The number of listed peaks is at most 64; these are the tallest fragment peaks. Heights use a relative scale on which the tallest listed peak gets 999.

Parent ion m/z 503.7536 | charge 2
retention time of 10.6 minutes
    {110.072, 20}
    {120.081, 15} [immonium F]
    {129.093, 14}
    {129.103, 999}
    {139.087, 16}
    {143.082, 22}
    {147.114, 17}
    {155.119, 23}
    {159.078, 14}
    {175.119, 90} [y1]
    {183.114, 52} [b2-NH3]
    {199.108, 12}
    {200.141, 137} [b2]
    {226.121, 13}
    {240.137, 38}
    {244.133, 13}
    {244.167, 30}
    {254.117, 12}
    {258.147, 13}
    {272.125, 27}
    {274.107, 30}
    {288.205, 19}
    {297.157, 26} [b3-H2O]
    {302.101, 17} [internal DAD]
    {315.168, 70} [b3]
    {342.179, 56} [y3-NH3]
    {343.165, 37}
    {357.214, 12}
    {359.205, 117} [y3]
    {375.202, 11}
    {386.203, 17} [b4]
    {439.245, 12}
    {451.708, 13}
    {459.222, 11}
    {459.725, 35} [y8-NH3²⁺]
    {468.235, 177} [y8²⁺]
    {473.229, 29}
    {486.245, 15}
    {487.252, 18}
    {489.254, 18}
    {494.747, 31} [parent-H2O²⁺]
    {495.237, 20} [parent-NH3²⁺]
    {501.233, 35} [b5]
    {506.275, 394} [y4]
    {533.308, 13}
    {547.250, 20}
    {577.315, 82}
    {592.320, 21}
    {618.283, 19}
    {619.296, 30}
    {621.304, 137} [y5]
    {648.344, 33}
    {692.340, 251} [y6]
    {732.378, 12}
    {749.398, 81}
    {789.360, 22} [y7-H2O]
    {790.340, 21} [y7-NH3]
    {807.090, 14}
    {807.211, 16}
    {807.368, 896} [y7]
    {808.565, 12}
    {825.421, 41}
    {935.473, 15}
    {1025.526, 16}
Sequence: AKDADFPSR
P(correct): 0.99
PTMs: none
Elemental formula: C43H67N13O15
Explained intensity: 58%
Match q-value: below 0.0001
Residues the ladder does not order: P7-S8
Another precursor seems to contribute: TGDLAGDEAR/2 at m/z 502.74, with b2 = 159.078, b3 = 274.107, y3 = 375.202, y5 = 547.250, y6 = 618.283

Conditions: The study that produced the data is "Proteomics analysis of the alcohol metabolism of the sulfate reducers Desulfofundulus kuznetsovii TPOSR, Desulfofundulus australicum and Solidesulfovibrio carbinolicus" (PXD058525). Sample conditions: material: cells; genotype: wild type; treatment: electron donor: methanol; dose: 20 mM; medium: sulfate basal medium with cobalt and vitamin B12; time: mid-exponential phase. enzyme=trypsin. The mass spectrometer used was Orbitrap Exploris 480, with HCD as the fragmentation method.